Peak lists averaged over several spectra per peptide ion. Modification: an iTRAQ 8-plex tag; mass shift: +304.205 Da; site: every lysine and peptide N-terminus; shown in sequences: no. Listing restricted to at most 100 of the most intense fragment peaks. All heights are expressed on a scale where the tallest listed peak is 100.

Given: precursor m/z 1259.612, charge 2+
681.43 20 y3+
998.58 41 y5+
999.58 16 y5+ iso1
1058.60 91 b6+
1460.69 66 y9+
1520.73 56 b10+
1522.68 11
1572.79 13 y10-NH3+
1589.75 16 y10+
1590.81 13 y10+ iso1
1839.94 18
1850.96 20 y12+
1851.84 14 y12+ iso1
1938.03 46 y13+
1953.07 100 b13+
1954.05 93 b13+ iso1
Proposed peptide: IYSFNEGNYQMWDDK [almost certain]
Formula: C100[13C]14H164N26[15N]2O34S | Monoisotopic mass: 2517.2096 Da | Backbone bonds with an ion: 7 of 14 | Species: Arabidopsis thaliana | Order not shown by the fragments: I1-Y2, F4-N5, G7-Q10, M11-W12, D14-K15

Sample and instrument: Source organism: Arabidopsis thaliana. Acquired with CID fragmentation. Expect fragment mass errors of up to 0.5 m/z.